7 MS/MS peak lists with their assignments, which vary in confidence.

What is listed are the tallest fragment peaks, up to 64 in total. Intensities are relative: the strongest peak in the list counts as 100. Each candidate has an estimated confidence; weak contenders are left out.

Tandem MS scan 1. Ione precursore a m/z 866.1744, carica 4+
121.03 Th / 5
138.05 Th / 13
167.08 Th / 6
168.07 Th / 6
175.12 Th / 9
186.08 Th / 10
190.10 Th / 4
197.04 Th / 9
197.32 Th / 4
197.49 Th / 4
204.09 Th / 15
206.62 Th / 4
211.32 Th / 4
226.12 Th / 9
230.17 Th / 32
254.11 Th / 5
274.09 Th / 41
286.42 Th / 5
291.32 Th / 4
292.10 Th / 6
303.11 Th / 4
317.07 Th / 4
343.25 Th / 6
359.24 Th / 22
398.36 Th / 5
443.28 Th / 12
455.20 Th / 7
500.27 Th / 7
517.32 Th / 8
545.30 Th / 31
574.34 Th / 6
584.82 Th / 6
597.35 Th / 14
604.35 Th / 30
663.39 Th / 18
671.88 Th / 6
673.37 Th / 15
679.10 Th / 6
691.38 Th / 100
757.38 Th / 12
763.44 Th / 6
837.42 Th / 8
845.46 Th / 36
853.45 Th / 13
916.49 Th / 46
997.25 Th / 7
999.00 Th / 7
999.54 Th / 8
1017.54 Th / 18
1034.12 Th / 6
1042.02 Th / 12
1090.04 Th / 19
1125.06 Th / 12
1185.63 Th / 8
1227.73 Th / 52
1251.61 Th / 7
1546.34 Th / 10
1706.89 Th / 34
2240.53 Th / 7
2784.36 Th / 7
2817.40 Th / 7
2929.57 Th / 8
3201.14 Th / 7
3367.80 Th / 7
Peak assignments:
175.12 y1 +R
359.24 y3 +LA
545.30 y5 +AD
757.38 y7 +PD
1227.73 y9 +K(+229.16)L
671.88 y10^2 +D
853.45 y13^2 +AEY
1090.04 y18^2
343.25 b1 +(+229.16)-L
517.32 b3 +SS
604.35 b4 +S
691.38 b5 +S
845.46 b7 +PG
916.49 b8 +A
1017.54 b9 +T
673.37 b5-18
999.54 b9-18
1185.63 b11-98
663.39 a5
226.12 int(PGA)
230.17 cleaved tag
Ranked matches: {"(+229.16)-LSSSSPGATVS(+79.97)PSSSDAEYDK(+229.16)LPDADLAR": "good"}
Modified residues: a TMT 6/10/11-plex tag on the N-terminus, phosphorylation on S11 and a TMT 6/10/11-plex tag on K21; Explained intensity: 57%; Species: Homo sapiens

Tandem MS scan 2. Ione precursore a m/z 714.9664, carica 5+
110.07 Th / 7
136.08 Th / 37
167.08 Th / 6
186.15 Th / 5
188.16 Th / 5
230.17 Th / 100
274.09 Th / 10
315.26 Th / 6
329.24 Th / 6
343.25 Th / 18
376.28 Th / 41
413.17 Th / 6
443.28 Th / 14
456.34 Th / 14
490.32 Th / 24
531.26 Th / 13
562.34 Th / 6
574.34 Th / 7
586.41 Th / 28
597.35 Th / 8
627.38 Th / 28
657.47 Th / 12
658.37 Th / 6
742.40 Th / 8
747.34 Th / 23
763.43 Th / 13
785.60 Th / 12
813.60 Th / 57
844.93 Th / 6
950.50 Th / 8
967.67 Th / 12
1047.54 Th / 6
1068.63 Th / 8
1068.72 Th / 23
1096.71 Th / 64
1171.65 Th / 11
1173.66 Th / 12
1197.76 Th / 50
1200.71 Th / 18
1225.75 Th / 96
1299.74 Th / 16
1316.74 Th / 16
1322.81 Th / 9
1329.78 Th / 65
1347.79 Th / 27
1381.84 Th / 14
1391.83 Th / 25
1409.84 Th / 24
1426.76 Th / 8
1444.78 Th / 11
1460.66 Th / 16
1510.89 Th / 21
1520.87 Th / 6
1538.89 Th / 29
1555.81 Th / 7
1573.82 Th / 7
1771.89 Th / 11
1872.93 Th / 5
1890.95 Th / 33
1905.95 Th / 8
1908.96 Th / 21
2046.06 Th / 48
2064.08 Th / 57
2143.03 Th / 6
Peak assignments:
376.28 y1 +K(+229.16)
490.32 y2 +N
627.38 y3 +H
742.40 y4 +D
1200.71 y6 +TK(+229.16)
658.37 y7^2 +D
1444.78 y8 +E
1573.82 y9 +E
844.93 y10^2 +D
343.25 b1 +(+229.16)-L
456.34 b2 +L
813.60 b3 +K(+229.16)
967.67 b5 +PG
1096.71 b6 +E
1225.75 b7 +E
1322.81 b8 +P
1409.84 b9 +S
1538.89 b10 +E
1426.76 y8-18
1555.81 y9-18
1771.89 y11-98
1391.83 b9-18
1520.87 b10-18
950.50 b13-98^2
315.26 a1
785.60 a3
1068.72 a6
1197.76 a7
1381.84 a9
1510.89 a10
413.17 int(PGEE)
574.34 int(DTK(+229.16))
110.07 immonium H
136.08 immonium Y
230.17 cleaved tag
Ranked matches: {"(+229.16)-LLK(+229.16)PGEEPSEYT(+79.97)DEEDTK(+229.16)DHNK(+229.16)": "firm"}
Modified residues: a TMT 6/10/11-plex tag on the N-terminus, a TMT 6/10/11-plex tag on K3, phosphorylation on T12, a TMT 6/10/11-plex tag on K18 and a TMT 6/10/11-plex tag on K22; Explained intensity: 62%; Species: Homo sapiens

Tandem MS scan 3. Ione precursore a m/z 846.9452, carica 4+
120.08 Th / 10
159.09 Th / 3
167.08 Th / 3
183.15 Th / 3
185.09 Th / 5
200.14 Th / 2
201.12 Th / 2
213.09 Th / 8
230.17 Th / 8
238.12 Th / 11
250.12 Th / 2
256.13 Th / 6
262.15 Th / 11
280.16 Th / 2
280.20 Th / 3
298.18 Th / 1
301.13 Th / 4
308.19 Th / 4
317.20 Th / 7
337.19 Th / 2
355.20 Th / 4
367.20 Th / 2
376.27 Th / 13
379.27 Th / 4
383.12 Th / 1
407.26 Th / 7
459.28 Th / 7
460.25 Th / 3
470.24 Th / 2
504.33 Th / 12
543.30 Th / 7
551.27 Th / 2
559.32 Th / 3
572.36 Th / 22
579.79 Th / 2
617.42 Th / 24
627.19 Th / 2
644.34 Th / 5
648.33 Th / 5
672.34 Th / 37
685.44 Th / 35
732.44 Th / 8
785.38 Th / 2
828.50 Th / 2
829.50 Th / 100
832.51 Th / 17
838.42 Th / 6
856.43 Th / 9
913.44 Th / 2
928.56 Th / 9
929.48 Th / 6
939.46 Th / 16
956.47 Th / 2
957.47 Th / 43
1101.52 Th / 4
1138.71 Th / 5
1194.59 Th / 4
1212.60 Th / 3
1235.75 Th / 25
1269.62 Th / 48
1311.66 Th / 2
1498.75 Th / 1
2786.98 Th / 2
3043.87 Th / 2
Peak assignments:
376.27 y1 +K(+229.16)
504.33 y2 +Q
617.42 y3 +I
732.44 y4 +D
829.50 y5 +P
928.56 y6 +V
1138.71 y8 +PI
1235.75 y9 +P
317.20 b1 +(+229.16)-S
543.30 b3 +PE
672.34 b4 +E
856.43 b6 +PS
957.47 b7 +T
1212.60 b10 +PGT
1311.66 b11 +V
838.42 b6-18
939.46 b7-18
1194.59 b10-18
644.34 a4
929.48 a7
167.08 int(PS-18)
185.09 int(PS)
201.12 int(TV)
213.09 int(PD)
238.12 int(TPG-18)
256.13 int(TPG)
280.16 int(PSI-18)
298.18 int(PSI)
308.19 int(PPI)
355.20 int(PGTV)
407.26 int(PPIV)
230.17 cleaved tag
Ranked matches: {"(+229.16)-SPEEPSTPGTVVSS(+79.97)PSISTPPIVPDIQK(+229.16)": "tentative", "(+229.16)-SPEEPSTPGTVVSSPSIST(+79.97)PPIVPDIQK(+229.16)": "speculative", "(+229.16)-SPEEPSTPGTVVS(+79.97)SPSISTPPIVPDIQK(+229.16)": "speculative", "(+229.16)-SPEEPSTPGTVVSSPSIS(+79.97)TPPIVPDIQK(+229.16)": "speculative"}
Localization is not certain.
Species: Homo sapiens

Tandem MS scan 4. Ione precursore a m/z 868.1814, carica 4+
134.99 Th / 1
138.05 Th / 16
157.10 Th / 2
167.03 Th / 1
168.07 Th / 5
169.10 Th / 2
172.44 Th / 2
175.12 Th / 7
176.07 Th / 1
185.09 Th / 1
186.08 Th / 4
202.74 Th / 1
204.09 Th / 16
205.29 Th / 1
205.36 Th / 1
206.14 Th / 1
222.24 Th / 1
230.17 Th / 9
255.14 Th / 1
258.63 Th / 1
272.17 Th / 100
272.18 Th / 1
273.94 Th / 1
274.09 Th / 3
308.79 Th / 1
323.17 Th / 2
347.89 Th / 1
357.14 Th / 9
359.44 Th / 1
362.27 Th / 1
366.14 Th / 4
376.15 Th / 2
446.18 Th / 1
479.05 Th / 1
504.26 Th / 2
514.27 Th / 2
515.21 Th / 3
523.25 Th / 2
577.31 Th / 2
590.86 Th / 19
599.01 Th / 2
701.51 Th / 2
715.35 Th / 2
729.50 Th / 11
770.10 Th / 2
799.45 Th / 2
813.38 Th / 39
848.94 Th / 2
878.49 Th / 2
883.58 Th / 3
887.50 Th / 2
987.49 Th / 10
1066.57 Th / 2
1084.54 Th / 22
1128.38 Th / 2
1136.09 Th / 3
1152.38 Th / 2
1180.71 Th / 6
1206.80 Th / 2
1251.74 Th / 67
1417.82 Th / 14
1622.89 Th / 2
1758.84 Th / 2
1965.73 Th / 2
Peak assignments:
175.12 y1 +R
272.17 y2 +P
987.49 y9
1084.54 y10 +P
729.50 b3 +(+229.16)-AAK(+229.16)
883.58 b5 +PG
1180.71 b8 +PAE
590.86 b8^2
1251.74 b9 +A
255.14 y2-17
1417.82 b11-98
848.94 b13-17^2
887.50 b15-98^2
701.51 a3
157.10 int(SP-28)
169.10 int(PA)
185.09 int(SP)
323.17 int(PGPA)
357.14 int(PSGD)
376.15 int(PYD)
515.21 int(PSGDAS)
523.25 int(PGPAEA)
230.17 cleaved tag
Ranked matches: {"(+229.16)-AAK(+229.16)PGPAEAPS(+79.97)PTASPSGDASPPATAPYDPR": "tentative", "(+229.16)-AAK(+229.16)PGPAEAPSPTAS(+79.97)PSGDASPPATAPYDPR": "speculative", "(+229.16)-AAK(+229.16)PGPAEAPSPTASPSGDAS(+79.97)PPATAPYDPR": "speculative", "(+229.16)-AAK(+229.16)PGPAEAPSPT(+79.97)ASPSGDASPPATAPYDPR": "speculative"}
Localization is not certain.
Species: Homo sapiens

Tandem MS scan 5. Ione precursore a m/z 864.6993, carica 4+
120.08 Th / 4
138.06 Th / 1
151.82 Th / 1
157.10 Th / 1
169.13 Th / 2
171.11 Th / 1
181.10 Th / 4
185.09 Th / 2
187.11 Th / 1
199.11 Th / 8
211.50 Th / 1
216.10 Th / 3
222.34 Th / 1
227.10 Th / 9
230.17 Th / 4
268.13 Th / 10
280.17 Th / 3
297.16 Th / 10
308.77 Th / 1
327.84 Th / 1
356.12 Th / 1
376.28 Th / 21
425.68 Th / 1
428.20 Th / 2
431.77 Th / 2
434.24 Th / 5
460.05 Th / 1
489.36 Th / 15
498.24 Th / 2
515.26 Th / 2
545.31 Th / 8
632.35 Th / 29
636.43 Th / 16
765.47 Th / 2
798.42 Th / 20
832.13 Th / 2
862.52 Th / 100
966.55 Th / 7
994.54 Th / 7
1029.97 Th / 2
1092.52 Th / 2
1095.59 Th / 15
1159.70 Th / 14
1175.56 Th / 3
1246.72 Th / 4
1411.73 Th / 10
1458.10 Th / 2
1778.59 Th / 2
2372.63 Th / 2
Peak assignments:
376.28 y1 +K(+229.16)
489.36 y2 +L
636.43 y3 +F
765.47 y4 +E
862.52 y5 +P
431.77 y5^2
1159.70 y8 +PTV
1246.72 y9 +S
545.31 b3 +(+229.16)-VSE
632.35 b4 +S
1092.52 b8
798.42 b6-98
994.54 b8-98
1095.59 b9-98
1175.56 b9-18
1411.73 b12-98
157.10 int(SP-28)
171.11 int(TP-28)
181.10 int(TP-18)
185.09 int(SP)
187.11 int(SV)
199.11 int(TP)
216.10 int(TN)
227.10 int(PE)
297.16 int(PAQ)
515.26 int(PAQFA)
120.08 immonium F
230.17 cleaved tag
Ranked matches: {"(+229.16)-VSESPS(+79.97)PVTTNTPAQFASVSPTVPEFLK(+229.16)": "good"}
Modified residues: a TMT 6/10/11-plex tag on the N-terminus, phosphorylation on S6 and a TMT 6/10/11-plex tag on K28; Explained intensity: 86%; Species: Homo sapiens

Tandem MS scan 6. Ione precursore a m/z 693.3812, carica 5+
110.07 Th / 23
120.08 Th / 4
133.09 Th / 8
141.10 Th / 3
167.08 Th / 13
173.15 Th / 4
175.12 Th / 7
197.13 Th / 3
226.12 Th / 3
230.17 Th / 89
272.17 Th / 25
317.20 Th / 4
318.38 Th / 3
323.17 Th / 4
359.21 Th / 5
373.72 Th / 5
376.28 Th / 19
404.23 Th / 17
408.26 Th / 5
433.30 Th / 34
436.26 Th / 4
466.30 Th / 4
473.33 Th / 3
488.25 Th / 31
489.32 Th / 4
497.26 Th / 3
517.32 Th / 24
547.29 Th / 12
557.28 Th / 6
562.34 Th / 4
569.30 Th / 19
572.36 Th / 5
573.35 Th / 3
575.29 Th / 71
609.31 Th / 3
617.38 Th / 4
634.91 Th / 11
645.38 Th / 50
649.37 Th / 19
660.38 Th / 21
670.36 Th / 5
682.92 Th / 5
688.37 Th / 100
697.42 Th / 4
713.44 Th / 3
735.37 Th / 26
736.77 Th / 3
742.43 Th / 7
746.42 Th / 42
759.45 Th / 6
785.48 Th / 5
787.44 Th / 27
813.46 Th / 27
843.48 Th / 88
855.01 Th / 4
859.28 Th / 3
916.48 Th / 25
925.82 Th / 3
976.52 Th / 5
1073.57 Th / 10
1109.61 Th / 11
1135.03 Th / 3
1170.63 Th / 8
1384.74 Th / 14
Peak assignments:
376.28 y1 +K(+229.16)
433.30 y2 +G
562.34 y3 +E
649.37 y4 +S
746.42 y5 +P
373.72 y5^2
843.48 y6 +P
713.44 y14^3
359.21 b1 +(+229.16)-E
488.25 b2 +E
575.29 b3 +S
688.37 b4 +L
787.44 b5 +V
916.48 b6 +E
557.28 b3-18
670.36 b4-18
547.29 a3
660.38 a4
759.45 a5
197.13 int(PV)
645.38 int(ASEK(+229.16))
742.43 int(PASEK(+229.16))
230.17 cleaved tag
Ranked matches: {"(+229.16)-EESLVEELS(+79.97)PASEK(+229.16)K(+229.16)PVPPSEGK(+229.16)": "fair", "(+229.16)-EESLVEELSPAS(+79.97)EK(+229.16)K(+229.16)PVPPSEGK(+229.16)": "speculative"}
Localization is not certain.
Species: Homo sapiens

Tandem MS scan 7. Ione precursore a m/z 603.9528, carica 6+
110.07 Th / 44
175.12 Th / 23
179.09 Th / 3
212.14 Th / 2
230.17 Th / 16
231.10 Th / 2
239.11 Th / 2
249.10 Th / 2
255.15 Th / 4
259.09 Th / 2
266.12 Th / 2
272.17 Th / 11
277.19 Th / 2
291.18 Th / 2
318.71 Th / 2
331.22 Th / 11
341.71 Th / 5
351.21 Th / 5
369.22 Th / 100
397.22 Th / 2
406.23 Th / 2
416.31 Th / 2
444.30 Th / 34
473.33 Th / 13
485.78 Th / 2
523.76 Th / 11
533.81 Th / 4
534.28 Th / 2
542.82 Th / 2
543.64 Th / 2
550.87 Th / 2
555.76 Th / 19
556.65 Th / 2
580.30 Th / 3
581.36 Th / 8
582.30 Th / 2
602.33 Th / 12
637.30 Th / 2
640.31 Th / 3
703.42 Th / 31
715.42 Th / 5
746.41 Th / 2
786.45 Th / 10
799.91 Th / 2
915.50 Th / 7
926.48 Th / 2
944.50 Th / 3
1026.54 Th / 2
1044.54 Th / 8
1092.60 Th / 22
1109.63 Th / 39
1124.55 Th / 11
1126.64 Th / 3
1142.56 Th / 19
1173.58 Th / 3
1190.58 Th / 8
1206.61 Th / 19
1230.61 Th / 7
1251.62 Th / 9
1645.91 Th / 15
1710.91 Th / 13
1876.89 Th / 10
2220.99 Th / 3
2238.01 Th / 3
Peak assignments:
175.12 y1 +R
272.17 y2 +P
369.22 y3 +P
485.78 y6^2 +K(+229.16)ED
799.91 y12^2
331.22 b1 +(+229.16)-T
444.30 b2 +L
581.36 b3 +H
291.18 b3^2
341.71 b4^2 +T
406.23 b5^2 +E
926.48 b6 +D
1142.56 b8 +TD
640.31 b9^2 +H
255.15 y2-17
351.21 y3-18
397.22 b5-18^2
1124.55 b8-18
2238.01 b18-98
416.31 a2
231.10 int(TE)
239.11 int(HT)
259.09 int(EE)
266.12 int(HQ)
602.33 int(K(+229.16)ED)
715.42 int(LK(+229.16)ED)
110.07 immonium H
230.17 cleaved tag
Ranked matches: {"(+229.16)-TLHTEDTDHQHTAS(+79.97)HGEEEALK(+229.16)EDPPR": "tentative", "(+229.16)-TLHTEDTDHQHT(+79.97)ASHGEEEALK(+229.16)EDPPR": "tentative"}
Localization is not certain.
Species: Homo sapiens

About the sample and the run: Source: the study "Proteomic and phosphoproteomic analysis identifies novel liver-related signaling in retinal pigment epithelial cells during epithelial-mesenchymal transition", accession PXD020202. Taxon: Homo sapiens. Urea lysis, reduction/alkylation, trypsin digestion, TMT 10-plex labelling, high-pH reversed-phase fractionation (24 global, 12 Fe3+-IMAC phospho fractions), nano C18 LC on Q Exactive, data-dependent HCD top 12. The digesting enzyme was trypsin. Spectra from Q Exactive. Note that fragments of known charge are reported as if singly charged.